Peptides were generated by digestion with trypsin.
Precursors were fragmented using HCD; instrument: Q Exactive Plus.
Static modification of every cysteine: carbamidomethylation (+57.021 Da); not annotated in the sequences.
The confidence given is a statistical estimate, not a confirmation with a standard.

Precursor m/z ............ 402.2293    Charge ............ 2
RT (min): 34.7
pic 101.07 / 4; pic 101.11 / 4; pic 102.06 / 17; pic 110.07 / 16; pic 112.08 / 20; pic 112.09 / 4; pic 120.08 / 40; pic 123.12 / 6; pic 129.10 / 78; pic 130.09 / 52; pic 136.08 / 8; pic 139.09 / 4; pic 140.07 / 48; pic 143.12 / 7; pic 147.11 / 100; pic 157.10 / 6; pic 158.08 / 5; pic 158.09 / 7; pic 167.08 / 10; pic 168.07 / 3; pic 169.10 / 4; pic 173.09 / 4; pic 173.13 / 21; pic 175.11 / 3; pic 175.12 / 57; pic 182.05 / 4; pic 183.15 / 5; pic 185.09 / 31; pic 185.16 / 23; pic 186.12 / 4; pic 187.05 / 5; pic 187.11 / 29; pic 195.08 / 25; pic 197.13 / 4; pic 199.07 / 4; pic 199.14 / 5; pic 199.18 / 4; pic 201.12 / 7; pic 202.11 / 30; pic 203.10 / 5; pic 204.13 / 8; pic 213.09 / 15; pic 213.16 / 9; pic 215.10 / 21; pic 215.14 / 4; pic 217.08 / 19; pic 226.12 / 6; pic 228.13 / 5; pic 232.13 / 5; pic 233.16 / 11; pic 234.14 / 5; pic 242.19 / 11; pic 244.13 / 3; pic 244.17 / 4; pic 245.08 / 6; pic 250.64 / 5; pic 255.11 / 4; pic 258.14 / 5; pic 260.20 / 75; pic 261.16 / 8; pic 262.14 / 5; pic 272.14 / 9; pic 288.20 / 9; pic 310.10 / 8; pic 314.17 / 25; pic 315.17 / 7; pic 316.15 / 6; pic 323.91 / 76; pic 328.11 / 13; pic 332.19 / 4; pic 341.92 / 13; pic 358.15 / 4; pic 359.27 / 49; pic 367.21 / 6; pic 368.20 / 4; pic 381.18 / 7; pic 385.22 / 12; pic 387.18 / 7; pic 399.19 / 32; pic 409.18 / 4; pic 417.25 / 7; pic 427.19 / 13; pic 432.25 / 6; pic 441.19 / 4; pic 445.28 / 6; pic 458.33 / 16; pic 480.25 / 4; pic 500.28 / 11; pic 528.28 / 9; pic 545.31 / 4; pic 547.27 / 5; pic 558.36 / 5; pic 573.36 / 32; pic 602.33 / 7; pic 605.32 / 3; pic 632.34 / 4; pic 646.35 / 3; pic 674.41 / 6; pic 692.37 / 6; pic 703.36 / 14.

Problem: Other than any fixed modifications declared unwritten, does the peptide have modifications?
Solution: Negative.

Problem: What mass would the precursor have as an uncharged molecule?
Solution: Result 802.444 Da; calc: (m/z − 1.00728) × 2.

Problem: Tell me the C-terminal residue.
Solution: Lysine (K)

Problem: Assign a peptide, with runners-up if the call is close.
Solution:
- ETDVVLK (confidence 0.99)

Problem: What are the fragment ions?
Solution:
| m/z | ion |
|---|---|
| 147.11 | y1 |
| 260.20 | y2 |
| 359.27 | y3 |
| 458.33 | y4 |
| 573.36 | y5 |
| 674.41 | y6 |
| 129.10 | y1-H2O |
| 130.09 | y1-NH3 |
| 242.19 | y2-H2O |
| 213.09 | b2-H2O |
| 328.11 | b3-H2O |
| 427.19 | b4-H2O |
| 102.06 | a1 |
| 203.10 | a2 |
| 314.17 | DVV internal |
| 316.15 | TDV internal |
| 101.11 | imm. K |

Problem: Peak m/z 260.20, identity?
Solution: The ion y2 accounts for m/z 260.20: the last 2 residues (LK), charge 1+.